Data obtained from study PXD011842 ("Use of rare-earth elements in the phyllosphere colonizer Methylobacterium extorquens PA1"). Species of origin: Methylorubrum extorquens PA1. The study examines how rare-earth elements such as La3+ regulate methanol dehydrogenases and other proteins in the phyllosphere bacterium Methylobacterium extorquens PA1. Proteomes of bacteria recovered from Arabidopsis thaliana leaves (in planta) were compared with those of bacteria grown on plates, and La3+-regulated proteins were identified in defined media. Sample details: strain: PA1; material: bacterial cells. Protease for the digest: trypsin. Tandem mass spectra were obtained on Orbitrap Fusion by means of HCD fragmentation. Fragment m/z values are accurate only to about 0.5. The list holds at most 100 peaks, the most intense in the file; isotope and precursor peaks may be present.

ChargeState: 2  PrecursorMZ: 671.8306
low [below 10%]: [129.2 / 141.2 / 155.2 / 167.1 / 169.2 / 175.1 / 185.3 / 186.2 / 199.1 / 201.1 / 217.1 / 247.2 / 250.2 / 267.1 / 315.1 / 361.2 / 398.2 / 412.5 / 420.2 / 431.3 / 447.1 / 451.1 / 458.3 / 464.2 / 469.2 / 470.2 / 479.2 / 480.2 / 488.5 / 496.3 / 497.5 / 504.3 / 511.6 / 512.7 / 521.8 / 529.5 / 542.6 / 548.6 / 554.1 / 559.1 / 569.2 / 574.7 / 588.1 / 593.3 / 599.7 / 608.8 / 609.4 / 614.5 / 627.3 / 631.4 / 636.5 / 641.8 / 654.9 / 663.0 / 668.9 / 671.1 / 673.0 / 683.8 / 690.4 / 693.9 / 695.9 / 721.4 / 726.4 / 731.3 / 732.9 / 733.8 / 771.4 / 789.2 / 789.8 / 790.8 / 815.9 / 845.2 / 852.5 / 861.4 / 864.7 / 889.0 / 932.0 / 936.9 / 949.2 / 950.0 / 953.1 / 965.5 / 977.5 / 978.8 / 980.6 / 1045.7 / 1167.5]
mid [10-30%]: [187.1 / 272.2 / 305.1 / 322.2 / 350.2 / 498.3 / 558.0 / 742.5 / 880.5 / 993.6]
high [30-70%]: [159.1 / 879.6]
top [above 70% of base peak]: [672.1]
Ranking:
1) WYNPNGLPEPR (prob. 0.98)
PTMs: none
Precursor error: +0.0 ppm
Cleavages seen: 5 of 10
Neutral mass: 1341.647 Da
Matched peaks: 175.1 = y(1) | 272.2 = y(2) | 322.2 = a(2) | 350.2 = b(2) | 447.1 = b(3)-NH3 | 464.2 = b(3) | 498.3 = y(4) | 593.3 = y(5)-H2O | 663.0 = prec-H2O++ | 879.6 = y(8) | 880.5 = y(8) 13C | 993.6 = y(9)